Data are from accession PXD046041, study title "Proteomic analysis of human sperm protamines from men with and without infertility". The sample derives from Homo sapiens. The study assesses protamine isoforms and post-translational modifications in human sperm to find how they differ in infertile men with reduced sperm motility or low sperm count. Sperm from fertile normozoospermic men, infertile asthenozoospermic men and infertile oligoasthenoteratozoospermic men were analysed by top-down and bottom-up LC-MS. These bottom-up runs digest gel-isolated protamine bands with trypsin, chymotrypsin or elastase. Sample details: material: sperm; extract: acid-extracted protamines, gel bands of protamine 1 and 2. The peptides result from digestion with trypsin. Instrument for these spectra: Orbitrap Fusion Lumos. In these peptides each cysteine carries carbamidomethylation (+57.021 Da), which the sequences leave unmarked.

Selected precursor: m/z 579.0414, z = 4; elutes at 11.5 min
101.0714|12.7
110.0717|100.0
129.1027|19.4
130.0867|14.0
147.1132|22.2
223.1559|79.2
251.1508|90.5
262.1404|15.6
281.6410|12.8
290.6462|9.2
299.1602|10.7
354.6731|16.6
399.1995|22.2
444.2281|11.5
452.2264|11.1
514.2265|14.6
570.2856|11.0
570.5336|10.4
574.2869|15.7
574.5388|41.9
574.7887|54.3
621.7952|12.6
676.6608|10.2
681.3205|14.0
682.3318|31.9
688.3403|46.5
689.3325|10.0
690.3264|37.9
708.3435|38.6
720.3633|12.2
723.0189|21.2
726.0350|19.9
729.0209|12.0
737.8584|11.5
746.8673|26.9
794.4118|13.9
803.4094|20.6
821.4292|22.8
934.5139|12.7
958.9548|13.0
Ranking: none found